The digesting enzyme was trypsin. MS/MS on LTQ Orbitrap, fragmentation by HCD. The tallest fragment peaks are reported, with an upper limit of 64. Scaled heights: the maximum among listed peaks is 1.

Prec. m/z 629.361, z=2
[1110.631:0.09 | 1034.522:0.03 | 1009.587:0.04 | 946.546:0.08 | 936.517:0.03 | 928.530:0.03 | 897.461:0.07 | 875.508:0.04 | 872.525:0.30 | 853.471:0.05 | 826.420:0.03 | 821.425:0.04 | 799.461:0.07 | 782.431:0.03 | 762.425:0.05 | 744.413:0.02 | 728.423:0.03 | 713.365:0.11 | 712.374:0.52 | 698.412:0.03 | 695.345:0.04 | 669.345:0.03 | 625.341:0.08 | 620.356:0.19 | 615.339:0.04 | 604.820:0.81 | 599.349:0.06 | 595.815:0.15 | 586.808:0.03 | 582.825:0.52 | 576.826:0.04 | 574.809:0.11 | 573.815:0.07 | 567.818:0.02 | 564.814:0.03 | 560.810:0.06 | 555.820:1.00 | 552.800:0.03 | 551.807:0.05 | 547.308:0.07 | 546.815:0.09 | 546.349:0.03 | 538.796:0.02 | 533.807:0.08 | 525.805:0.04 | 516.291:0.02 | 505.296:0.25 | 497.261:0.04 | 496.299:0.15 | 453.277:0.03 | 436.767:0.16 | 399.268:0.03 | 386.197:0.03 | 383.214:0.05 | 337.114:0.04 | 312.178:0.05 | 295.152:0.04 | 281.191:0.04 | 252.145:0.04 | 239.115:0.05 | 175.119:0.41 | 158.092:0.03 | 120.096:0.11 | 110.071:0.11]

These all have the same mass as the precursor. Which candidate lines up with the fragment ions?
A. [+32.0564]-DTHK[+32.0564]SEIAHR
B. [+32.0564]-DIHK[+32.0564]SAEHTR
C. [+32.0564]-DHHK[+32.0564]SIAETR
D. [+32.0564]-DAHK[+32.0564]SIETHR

A, sequence [+32.0564]-DTHK[+32.0564]SEIAHR. How many b and y ions does each candidate match? 17 for A, 3 for B, 3 for C and 5 for D.

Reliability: highly likely, 90%
Matched peaks: 110.071 -> imm. H | 120.096 -> a1 | 158.092 -> y1-NH3 | 175.119 -> y1 | 239.115 -> internal-TH | 295.152 -> y2-NH3 | 312.178 -> y2 | 383.214 -> y3 | 386.197 -> b3 | 399.268 -> internal-THK[+32.0564] | 436.767 -> y7 2+ | 496.299 -> y4 | 505.296 -> y8 2+ | 546.349 -> b4 | 546.815 -> y9-H2O 2+ | 547.308 -> y9-NH3 2+ | 555.820 -> y9 2+ | 620.356 -> parent-H2O 2+ | 625.341 -> y5 | 695.345 -> y6-NH3 | 712.374 -> y6 | 744.413 -> b6-H2O | 762.425 -> b6 | 872.525 -> y7 | 875.508 -> b7 | 928.530 -> b8-H2O | 946.546 -> b8 | 1009.587 -> y8 | 1110.631 -> y9